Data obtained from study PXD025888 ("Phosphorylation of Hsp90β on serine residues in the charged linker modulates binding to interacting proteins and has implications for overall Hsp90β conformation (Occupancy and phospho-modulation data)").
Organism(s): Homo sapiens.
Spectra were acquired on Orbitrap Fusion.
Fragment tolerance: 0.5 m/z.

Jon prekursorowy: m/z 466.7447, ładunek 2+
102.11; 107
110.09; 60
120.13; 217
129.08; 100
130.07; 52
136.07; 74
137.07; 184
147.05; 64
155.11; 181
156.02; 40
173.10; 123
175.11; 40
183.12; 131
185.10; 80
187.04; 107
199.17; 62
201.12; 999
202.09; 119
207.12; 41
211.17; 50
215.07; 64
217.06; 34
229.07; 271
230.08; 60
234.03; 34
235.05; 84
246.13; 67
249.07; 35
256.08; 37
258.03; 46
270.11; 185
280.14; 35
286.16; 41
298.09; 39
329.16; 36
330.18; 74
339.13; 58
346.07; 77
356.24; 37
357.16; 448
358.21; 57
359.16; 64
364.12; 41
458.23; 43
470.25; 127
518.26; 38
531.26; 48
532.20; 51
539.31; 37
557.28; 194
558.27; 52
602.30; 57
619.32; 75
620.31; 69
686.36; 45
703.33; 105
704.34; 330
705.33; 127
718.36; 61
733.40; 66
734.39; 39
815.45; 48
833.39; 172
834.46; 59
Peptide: VEFSISDK(+8.01) (99%)
Elemental formula: C35[13C]6H65N7[15N]2O15 | Precursor mass error: +0.7 ppm | Cleavages seen: 7 of 7 | Protein match: Cold shock domain-containing protein E1 (CSDE1, O75534) | Location: 489-496 | Stretches of unproven order: none
Peak annotations:
102.11; 107 ?
110.09; 60 ?
120.13; 217 immonium F
129.08; 100 ?
130.07; 52 ?
136.07; 74 ?
137.07; 184 y1-H2O
147.05; 64 ?
155.11; 181 y1
156.02; 40 ?
173.10; 123 ?
175.11; 40 ?
183.12; 131 ?
185.10; 80 ?
187.04; 107 ?
199.17; 62 ?
201.12; 999 a2
202.09; 119 ?
207.12; 41 ?
211.17; 50 b2-H2O
215.07; 64 ?
217.06; 34 ?
229.07; 271 b2
230.08; 60 ?
234.03; 34 ?
235.05; 84 ?
246.13; 67 ?
249.07; 35 ?
256.08; 37 ?
258.03; 46 ?
270.11; 185 y2
280.14; 35 ?
286.16; 41 ?
298.09; 39 ?
329.16; 36 ?
330.18; 74 ?
339.13; 58 y3-H2O
346.07; 77 ?
356.24; 37 ?
357.16; 448 y3
358.21; 57 ?
359.16; 64 ?
364.12; 41 ?
458.23; 43 ?
470.25; 127 y4
518.26; 38 ?
531.26; 48 ?
532.20; 51 ?
539.31; 37 y5-H2O
557.28; 194 y5
558.27; 52 ?
602.30; 57 ?
619.32; 75 ?
620.31; 69 ?
686.36; 45 y6-H2O
703.33; 105 ?
704.34; 330 y6
705.33; 127 y6 13C
718.36; 61 ?
733.40; 66 ?
734.39; 39 ?
815.45; 48 y7-H2O
833.39; 172 y7
834.46; 59 y7 13C